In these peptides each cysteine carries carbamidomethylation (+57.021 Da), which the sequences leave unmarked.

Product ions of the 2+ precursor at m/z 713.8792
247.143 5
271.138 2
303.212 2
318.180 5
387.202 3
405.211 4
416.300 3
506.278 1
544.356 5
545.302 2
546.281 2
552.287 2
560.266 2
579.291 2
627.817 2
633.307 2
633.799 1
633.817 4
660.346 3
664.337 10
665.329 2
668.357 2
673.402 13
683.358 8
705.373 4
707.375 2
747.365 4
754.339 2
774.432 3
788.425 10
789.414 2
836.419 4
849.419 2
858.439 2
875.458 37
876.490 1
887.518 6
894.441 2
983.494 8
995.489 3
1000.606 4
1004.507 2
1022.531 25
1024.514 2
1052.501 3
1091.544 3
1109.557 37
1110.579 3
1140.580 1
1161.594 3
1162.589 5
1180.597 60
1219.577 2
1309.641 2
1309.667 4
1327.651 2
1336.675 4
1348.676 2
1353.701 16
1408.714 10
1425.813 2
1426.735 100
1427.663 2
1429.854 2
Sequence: VFASFSDEQIRK - high
Formula: C64H99N17O20; Calculated mass: 1425.7252 Da; Error: +13.0 ppm; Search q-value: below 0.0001
Fragment ions: 247.143 b2, 303.212 y2, 318.180 b3, 387.202 b4-H2O, 405.211 b4, 416.300 y3, 544.356 y4, 546.281 y9-H2O 2+, 552.287 b5, 664.337 y11 2+, 673.402 y5, 754.339 b7, 788.425 y6, 858.439 y7-NH3, 875.458 y7, 1004.507 y8-H2O, 1022.531 y8, 1091.544 y9-H2O, 1109.557 y9, 1162.589 y10-H2O, 1180.597 y10, 1309.641 y11-H2O, 1327.651 y11, 1426.735 precursor

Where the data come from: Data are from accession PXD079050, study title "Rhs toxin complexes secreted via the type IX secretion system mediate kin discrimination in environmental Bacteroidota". organism=Chryseobacterium nematophagum. Sample details: material: culture supernatant (secreted proteins); genotype: wild type; time: overnight culture; extract: TCA precipitation. Enzymatic digestion was performed using trypsin. Instrument used: timsTOF HT.